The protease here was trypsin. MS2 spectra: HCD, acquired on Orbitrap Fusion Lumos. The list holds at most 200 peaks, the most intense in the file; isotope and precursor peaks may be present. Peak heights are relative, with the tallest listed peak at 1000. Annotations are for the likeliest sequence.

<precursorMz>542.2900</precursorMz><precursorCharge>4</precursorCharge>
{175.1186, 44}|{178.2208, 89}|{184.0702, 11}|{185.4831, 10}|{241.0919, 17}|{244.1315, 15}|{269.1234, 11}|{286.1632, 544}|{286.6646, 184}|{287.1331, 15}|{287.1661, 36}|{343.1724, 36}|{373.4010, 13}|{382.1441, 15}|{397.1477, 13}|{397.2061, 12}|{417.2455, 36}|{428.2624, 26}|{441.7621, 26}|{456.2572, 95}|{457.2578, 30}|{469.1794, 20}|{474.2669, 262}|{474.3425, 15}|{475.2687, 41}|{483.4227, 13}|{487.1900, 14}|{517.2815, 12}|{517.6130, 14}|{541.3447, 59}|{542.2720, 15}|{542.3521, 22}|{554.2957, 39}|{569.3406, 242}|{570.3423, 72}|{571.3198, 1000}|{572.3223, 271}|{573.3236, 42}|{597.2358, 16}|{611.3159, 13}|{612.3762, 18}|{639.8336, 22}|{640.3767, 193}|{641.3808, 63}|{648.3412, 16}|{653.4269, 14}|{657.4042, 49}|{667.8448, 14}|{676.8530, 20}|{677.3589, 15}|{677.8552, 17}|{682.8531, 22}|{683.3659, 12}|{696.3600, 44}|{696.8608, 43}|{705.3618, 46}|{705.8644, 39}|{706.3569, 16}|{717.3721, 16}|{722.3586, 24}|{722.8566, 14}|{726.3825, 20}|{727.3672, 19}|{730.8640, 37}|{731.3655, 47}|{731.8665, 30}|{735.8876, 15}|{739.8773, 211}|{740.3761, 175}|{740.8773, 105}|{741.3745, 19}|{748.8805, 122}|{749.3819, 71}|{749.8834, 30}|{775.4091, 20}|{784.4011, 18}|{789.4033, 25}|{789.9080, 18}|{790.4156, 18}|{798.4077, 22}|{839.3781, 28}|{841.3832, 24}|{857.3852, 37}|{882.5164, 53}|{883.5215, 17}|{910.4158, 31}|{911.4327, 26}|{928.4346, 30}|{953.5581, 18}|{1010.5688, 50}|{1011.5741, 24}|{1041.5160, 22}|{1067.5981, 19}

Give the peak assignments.
175.1186 (y1 +R), 417.2455 (y3 +IE), 474.2669 (y4 +G), 571.3198 (y5 +P), 286.1632 (y5(2+)), 343.1724 (b3 +RGE), 456.2572 (b4 +I), 569.3406 (b5 +I), 640.3767 (b6 +A), 882.5164 (b7 +K(+114.04)), 441.7621 (b7(2+)), 1010.5688 (b8 +Q), 1067.5981 (b9 +G), 648.3412 (b13(2+)), 676.8530 (b14(2+) +G), 705.3618 (b15(2+) +G), 748.8805 (b16(2+) +S), 798.4077 (b17(2+) +V), 287.1331 (y2-NH3), 554.2957 (y5-NH3), 611.3159 (b12-NH3(2+)), 639.8336 (b13-NH3(2+)), 667.8448 (b14-H2O(2+)), 696.3600 (b15-H2O(2+)), 739.8773 (b16-H2O(2+)), 789.4033 (b17-H2O(2+)), 428.2624 (a4), 541.3447 (a5), 397.2061 (PGIE internal), 286.6646 (y5(2+) 13C), 287.1661 (y5(2+) 13C2), 457.2578 (b4 13C), 475.2687 (y4 13C), 542.3521 (a5 13C), 570.3423 (b5 13C), 572.3223 (y5 13C), 573.3236 (y5 13C2), 641.3808 (b6 13C), 677.3589 (b14(2+) 13C), 677.8552 (b14(2+) 13C2), 696.8608 (b15-H2O(2+) 13C), 705.8644 (b15(2+) 13C), 740.3761 (b16-H2O(2+) 13C), 740.8773 (b16-H2O(2+) 13C2), 741.3745 (b16-H2O(2+) 13C3), 749.3819 (b16(2+) 13C), 749.8834 (b16(2+) 13C2), 789.9080 (b17-H2O(2+) 13C), 790.4156 (b17-H2O(2+) 13C2), 883.5215 (b7 13C), 1011.5741 (b8 13C)

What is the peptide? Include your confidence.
{"RGEIIAK(+114.04)QGGGGGGGSVPGIER": 0.99}